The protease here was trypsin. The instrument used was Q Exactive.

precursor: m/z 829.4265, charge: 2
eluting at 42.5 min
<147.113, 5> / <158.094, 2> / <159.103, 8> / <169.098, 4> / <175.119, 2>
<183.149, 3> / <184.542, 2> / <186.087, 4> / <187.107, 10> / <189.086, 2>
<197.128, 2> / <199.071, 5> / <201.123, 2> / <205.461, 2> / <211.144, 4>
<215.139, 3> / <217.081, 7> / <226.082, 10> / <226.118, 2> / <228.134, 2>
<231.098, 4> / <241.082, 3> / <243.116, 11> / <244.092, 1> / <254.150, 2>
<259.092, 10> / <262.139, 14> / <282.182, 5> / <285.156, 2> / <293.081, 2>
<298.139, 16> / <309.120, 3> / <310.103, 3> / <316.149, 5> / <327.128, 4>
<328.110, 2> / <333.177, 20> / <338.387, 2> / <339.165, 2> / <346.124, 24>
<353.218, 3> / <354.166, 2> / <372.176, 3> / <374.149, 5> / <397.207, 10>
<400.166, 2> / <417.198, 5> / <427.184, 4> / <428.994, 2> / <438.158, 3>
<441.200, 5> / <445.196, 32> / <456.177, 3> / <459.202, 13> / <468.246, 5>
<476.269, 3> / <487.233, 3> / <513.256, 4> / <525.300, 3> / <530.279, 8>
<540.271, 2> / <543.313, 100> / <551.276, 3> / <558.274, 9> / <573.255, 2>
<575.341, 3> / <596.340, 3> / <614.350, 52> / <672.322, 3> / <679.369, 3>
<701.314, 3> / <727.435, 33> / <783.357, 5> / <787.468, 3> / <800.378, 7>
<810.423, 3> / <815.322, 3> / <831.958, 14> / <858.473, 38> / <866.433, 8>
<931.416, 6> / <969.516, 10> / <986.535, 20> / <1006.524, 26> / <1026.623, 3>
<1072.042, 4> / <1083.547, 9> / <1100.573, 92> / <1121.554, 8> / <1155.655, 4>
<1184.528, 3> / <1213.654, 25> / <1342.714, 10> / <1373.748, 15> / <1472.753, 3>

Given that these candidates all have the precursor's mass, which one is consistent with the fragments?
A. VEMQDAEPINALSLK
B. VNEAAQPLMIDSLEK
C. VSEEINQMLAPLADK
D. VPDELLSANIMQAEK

Option C, VSEEINQMLAPLADK. Matched b and y fragment ions: 1 for A, 2 for B, 18 for C and 3 for D.

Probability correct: 99%
What each peak is: 147.113 = y1, 169.098 = b2-H2O, 183.149 = int. PL-CO, 187.107 = b2, 189.086 = int. SE-CO, 199.071 = int. SE-H2O, 211.144 = int. PL, 217.081 = int. SE, 228.134 = int. IN, 231.098 = int. EE-CO, 241.082 = int. EE-H2O, 259.092 = int. EE, 262.139 = y2, 282.182 = int. LAP, 298.139 = b3-H2O, 316.149 = b3, 333.177 = y3, 346.124 = int. SEE, 353.218 = int. APLA, 354.166 = int. EEI-H2O, 372.176 = int. EEI, 374.149 = int. NQM, 397.207 = int. PLAD, 417.198 = a4, 427.184 = b4-H2O, 445.196 = b4, 487.233 = int. INQM, 525.300 = y5-H2O, 530.279 = a5, 540.271 = b5-H2O, 543.313 = y5, 558.274 = b5, 596.340 = y6-H2O, 614.350 = y6, 672.322 = b6, 727.435 = y7, 783.357 = b7-NH3, 800.378 = b7, 858.473 = y8, 931.416 = b8, 969.516 = y9-NH3, 986.535 = y9, 1083.547 = y10-NH3, 1100.573 = y10, 1213.654 = y11, 1342.714 = y12